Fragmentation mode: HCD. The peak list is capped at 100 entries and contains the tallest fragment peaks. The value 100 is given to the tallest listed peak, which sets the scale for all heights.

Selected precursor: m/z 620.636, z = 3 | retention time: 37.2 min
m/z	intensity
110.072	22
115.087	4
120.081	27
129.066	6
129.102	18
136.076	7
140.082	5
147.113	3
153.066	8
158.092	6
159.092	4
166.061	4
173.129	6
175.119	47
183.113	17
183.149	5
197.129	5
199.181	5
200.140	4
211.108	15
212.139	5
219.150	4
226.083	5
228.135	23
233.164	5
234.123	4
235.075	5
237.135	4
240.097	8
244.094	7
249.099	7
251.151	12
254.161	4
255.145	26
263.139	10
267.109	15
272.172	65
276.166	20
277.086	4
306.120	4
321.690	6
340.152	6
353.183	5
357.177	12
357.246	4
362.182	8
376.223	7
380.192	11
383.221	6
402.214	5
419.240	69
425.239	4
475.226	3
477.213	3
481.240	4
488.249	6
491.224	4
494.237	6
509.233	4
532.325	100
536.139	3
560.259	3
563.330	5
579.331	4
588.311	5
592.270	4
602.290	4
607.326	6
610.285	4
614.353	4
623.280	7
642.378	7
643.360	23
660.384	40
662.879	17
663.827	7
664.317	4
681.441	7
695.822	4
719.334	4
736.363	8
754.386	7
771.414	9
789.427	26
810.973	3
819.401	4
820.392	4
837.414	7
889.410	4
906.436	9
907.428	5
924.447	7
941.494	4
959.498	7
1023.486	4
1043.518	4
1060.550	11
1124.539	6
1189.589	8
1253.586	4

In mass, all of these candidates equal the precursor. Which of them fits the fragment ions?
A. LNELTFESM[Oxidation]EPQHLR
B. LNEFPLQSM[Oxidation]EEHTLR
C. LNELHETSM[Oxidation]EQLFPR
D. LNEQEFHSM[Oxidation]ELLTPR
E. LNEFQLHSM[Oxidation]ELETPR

C.

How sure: 99%
Matched peaks:
- imm. H, 110.072
- imm. F, 120.081
- y1-NH3, 158.092
- y1, 175.119
- a2, 200.140
- b2-NH3, 211.108
- internal-NE-H2O, 226.083
- b2, 228.135
- internal-SM[Oxidation], 235.075
- internal-NE, 244.094
- internal-HE-H2O, 249.099
- internal-LH, 251.151
- y2-H2O, 254.161
- y2-NH3, 255.145
- internal-HE, 267.109
- y2, 272.172
- internal-M[Oxidation]E, 277.086
- b3-NH3, 340.152
- b3, 357.177
- internal-ELH-H2O, 362.182
- internal-ELH, 380.192
- y3-NH3, 402.214
- y3, 419.240
- internal-LHET, 481.240
- internal-NELH, 494.237
- internal-ELHE, 509.233
- y4, 532.325
- b5, 607.326
- y5-NH3, 643.360
- y5, 660.384
- y11-CH4SO++, 663.827
- y11++, 695.822
- b6-NH3, 719.334
- b6, 736.363
- y6-H2O, 771.414
- y6, 789.427
- b7-H2O, 819.401
- b7, 837.414
- b8-H2O, 906.436
- b8, 924.447
- y8-CH4SO, 959.498
- y8, 1023.486
- y9-CH4SO, 1060.550
- y9, 1124.539
- y10-CH4SO, 1189.589
- y10, 1253.586